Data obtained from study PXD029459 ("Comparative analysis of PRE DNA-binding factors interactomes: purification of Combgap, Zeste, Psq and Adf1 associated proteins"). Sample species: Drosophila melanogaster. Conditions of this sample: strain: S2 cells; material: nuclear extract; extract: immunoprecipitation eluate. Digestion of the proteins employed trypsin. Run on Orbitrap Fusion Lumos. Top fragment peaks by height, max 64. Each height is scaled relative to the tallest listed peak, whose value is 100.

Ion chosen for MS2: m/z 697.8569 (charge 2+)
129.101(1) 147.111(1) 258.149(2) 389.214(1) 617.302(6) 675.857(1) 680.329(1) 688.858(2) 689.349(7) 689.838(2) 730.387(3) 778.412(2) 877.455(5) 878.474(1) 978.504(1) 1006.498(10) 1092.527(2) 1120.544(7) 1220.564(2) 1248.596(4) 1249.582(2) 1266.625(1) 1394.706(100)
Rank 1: RTPFDLFENQK (0.99)
Mods: none | Molecular formula: C63H95N17O19 | Mass error: +0.2 ppm | Bond coverage: 6 of 10 | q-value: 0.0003 | Neutral mass: 1393.699 Da | Stretches of unproven order: R1-D5
Ion assignments:
| m/z | ion |
|---|---|
| 129.101 | y1-H2O |
| 147.111 | y1 |
| 389.214 | y3 |
| 617.302 | b5 |
| 689.349 | prec-NH3++ |
| 730.387 | b6 |
| 778.412 | y6 |
| 877.455 | b7 |
| 978.504 | a8 |
| 1006.498 | b8 |
| 1120.544 | b9 |
| 1248.596 | b10 |
| 1394.706 | prec |